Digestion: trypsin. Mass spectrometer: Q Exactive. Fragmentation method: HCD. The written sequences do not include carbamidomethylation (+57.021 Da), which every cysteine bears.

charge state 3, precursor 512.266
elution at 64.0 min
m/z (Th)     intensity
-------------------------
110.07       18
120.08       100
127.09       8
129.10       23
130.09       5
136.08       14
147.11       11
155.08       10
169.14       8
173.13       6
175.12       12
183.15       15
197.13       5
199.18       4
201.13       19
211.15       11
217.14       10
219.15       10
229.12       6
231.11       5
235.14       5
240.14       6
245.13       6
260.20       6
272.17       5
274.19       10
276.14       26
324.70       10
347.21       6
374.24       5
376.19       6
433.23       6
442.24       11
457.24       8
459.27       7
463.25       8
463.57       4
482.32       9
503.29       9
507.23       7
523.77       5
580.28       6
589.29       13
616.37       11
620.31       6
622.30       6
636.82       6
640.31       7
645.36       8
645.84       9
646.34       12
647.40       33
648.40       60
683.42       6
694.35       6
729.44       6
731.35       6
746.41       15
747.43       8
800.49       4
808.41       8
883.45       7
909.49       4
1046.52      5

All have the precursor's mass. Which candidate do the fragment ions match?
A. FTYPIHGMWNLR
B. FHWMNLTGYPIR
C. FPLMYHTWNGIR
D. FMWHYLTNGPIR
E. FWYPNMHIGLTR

Best fit: C
Match counts for b and y ions: 2 for A, 2 for B, 10 for C, 2 for D and 2 for E.

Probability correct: 0.99
Peak labels: 120.08 immonium F | 110.07 immonium H | 746.41 y6 | 136.08 immonium Y | 589.29 y9^2+ | 646.34 y10^2+ iso1 | 175.12 y1 | 442.24 y7^2+ | 217.14 a2 | 645.84 y10^2+ | 645.36 y5 | 463.25 y11^3+ | 459.27 y4 | 883.45 y7 | 433.23 y7-H2O^2+ | 245.13 b2 | 694.35 y11^2+ | 580.28 y9-H2O^2+ | 636.82 y10-H2O^2+ | 1046.52 y8 | 523.77 y8^2+